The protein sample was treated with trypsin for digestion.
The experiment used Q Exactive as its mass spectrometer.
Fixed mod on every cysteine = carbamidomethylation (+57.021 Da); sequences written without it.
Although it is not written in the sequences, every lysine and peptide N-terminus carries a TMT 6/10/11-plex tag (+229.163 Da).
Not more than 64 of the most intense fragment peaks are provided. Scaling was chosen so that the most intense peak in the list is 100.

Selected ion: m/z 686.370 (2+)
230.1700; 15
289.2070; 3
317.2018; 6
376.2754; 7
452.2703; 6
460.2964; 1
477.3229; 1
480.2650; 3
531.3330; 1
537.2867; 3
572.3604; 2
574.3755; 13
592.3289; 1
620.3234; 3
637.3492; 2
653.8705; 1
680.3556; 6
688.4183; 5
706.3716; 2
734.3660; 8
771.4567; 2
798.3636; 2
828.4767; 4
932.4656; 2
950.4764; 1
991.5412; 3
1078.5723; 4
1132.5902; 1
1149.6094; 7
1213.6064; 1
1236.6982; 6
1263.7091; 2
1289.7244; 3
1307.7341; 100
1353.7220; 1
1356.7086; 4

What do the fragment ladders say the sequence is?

The precursor's neutral mass is 1370.725 Da, given m/z 686.370 and charge 2+.

y ions in order from the C-terminus, measured from water plus a proton (19.018):
y1 376.2754: +357.2576 = K(+229.16)
y2 477.3229: +101.0475 = T
y3 574.3755: +97.0526 = P
y4 688.4183: +114.0428 = N
Last y ion to MH+: 683.31 = residues left unassigned

b series (read from the N-terminus; start 1.007, a proton):
b1 317.2018: +316.1945 = S with the terminal +229.16
b2 480.2650: +163.0632 = Y
b3 537.2867: +57.0217 = G
b5 798.3636: +261.0769 = a gap, perhaps C(+57.02) + T, or M(+15.99) + N
From the last b ion up to MH+ less water: 555.36 = residues left unassigned

The complement of y 688.4183 lies 147.03 from b 537.2867: M(+15.99)

The spectrum is assigned to SYGM(ox)NPTK, calculated mass 1370.727 Da.

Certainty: 99%
Peak annotations:
y1: 376.2754
y2: 477.3229
y3: 574.3755
y4: 688.4183
b1: 317.2018
b2: 480.2650
b3: 537.2867
b5: 798.3636
y2-NH3: 460.2964
y5-CH4SO: 771.4567
y6-CH4SO: 828.4767
y7-CH4SO: 991.5412
b4-CH4SO: 620.3234
b5-CH4SO: 734.3660
b7-CH4SO: 932.4656
a1: 289.2070
a2: 452.2703
intact tag: 230.1700